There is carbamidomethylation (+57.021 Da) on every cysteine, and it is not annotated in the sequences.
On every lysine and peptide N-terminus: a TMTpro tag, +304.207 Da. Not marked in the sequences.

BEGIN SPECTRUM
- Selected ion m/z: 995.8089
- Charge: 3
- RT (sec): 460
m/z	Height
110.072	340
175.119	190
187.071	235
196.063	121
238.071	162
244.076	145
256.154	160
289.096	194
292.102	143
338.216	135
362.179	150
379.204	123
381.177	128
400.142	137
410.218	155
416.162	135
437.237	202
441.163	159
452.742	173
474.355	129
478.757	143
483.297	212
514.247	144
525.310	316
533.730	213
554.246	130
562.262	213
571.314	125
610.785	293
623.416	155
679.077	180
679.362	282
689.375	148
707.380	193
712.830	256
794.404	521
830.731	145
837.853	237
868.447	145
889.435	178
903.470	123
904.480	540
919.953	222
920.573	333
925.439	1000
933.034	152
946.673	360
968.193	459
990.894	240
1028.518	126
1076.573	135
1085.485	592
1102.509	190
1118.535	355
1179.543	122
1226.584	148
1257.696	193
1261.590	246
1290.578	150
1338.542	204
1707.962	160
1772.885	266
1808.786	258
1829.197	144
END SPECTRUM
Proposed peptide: CLESMCQGEEAELQLPGHSGPPVR, 0.90
Formula: C118[13C]7H202N34[15N]2O42S3
Calculated monoisotopic mass: 2984.4115 Da
Bonds covered: 9 of 23
Stretches of unproven order: C1-E3, G8-E12, L13-L15, P16-S19, G20-V23
Fragment assignments: 110.072: immonium H, 175.119: y1, 525.310: y5, 689.375: b3-H2O, 707.380: b3, 794.404: b4, 903.470: y9, 925.439: b5, 1085.485: b6, 1257.696: y12, 1772.885: y17

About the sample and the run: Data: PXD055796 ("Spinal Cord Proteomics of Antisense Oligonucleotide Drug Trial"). The biological source of the sample is Homo sapiens. Sample details: run type: fraction series; material: spinal cord tissue; extract: high-pH reversed-phase peptide fraction; fraction: 55. The digestion used trypsin. Instrument used: Orbitrap Astral. Fragmentation used: HCD.